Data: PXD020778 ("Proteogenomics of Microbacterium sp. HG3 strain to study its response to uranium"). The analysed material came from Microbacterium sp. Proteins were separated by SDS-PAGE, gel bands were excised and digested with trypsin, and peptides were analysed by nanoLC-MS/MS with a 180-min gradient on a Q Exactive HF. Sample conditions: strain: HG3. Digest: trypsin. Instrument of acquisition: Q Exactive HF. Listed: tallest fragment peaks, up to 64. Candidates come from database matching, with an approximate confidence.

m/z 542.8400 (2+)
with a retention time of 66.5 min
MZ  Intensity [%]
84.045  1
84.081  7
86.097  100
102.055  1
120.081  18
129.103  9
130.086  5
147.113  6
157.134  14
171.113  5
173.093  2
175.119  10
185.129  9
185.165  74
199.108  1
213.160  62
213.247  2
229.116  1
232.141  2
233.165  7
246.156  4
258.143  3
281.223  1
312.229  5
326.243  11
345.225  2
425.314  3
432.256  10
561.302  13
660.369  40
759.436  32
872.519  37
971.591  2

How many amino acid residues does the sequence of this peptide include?
10 residues in total.

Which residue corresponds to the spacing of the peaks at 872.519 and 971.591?
They sit 99.072 apart, and that matches valine (V) (residue mass 99.068).

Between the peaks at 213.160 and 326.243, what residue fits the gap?
Here the gap is 113.083, a match for leucine or isoleucine (L/I) with its residue mass of 113.084.

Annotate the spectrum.
y1+ +R = 175.119; y2+ +G = 232.141; y3+ +L = 345.225; y4+ +S = 432.256; y5+ +E = 561.302; y6+ +V = 660.369; y7+ +V = 759.436; y8+ +I = 872.519; y9+ +V = 971.591; b2+ +LV = 213.160; b3+ +I = 326.243; b4+ +V = 425.314; a2+ = 185.165; internal-LG = 171.113; internal-VE = 229.116; internal-SLG = 258.143; internal-VIV = 312.229; E-H2O immonium = 84.045; L/I immonium = 86.097; E immonium = 102.055

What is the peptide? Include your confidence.
* LVIVVESLGR	0.99

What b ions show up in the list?
b2, b3 and b4.

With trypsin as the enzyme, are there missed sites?
No site was missed.

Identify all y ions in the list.
y1, y2, y3, y4, y5, y6, y7, y8 and y9.

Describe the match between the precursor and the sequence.
With a calculated m/z of 542.8399, the error comes to +0.2 ppm.